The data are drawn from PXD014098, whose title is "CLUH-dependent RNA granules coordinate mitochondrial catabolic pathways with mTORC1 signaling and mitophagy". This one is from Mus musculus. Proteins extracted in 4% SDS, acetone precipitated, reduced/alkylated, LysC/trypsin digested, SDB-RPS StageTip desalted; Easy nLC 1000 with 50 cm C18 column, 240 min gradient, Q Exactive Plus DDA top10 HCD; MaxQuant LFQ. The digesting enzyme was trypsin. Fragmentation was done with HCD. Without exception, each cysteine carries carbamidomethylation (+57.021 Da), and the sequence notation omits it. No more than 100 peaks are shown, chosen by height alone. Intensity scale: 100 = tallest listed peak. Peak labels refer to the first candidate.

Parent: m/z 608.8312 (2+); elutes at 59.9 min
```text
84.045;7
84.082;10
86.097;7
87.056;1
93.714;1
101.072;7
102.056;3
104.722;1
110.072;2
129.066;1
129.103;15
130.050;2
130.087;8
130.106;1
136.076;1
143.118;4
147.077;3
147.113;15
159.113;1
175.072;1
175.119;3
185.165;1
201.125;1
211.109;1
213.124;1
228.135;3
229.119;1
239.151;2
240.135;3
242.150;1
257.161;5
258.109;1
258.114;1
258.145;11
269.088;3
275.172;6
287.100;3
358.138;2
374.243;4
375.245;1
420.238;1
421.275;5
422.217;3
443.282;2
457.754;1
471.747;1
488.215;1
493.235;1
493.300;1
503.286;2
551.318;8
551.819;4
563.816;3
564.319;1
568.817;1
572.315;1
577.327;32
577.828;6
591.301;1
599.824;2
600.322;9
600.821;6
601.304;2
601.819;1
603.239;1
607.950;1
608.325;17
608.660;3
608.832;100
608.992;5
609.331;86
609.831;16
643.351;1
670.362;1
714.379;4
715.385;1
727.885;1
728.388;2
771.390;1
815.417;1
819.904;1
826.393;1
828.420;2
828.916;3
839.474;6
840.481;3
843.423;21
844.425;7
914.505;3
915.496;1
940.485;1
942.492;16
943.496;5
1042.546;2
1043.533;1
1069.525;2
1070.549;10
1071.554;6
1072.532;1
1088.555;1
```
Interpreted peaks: 84.045 imm(E-H2O), 84.082 imm(K-NH3), 86.097 imm(L/I), 101.072 imm(Q), 102.056 imm(E), 129.103 y1-H2O, 130.087 y1-NH3, 130.106 y1-H2O 13C, 147.113 y1, 175.072 a2, 201.125 internal EV-CO, 211.109 internal EV-H2O, 228.135 internal VQ, 229.119 internal EV, 257.161 y2-H2O, 258.145 y2-NH3, 275.172 y2, 374.243 y3, 375.245 y3 13C, 422.217 b7 2+, 443.282 y7 2+, 471.747 b8 2+, 488.215 b4, 503.286 y4, 551.318 y9 2+, 551.819 y9 2+ 13C, 599.824 prec-H2O 2+, 600.322 prec-NH3 2+, 600.821 prec-NH3 2+ 13C, 601.304 b5, 608.832 prec 2+, 609.331 prec 2+ 13C, 609.831 prec 2+ 13C2, 714.379 b6, 715.385 b6 13C, 826.393 b7-NH3, 843.423 b7, 844.425 b7 13C, 942.492 b8, 943.496 b8 13C, 1070.549 b9, 1071.554 b9 13C
Potential peptides:
1. DSERLLEVQK (prob. 0.99)
PTMs: none; Calculated mass: 1215.6459 Da; Error: +1.6 ppm; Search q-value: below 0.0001; Protein's organism: Mus musculus; Observed mass: 1215.648 Da; Order taken from the database: S2-E3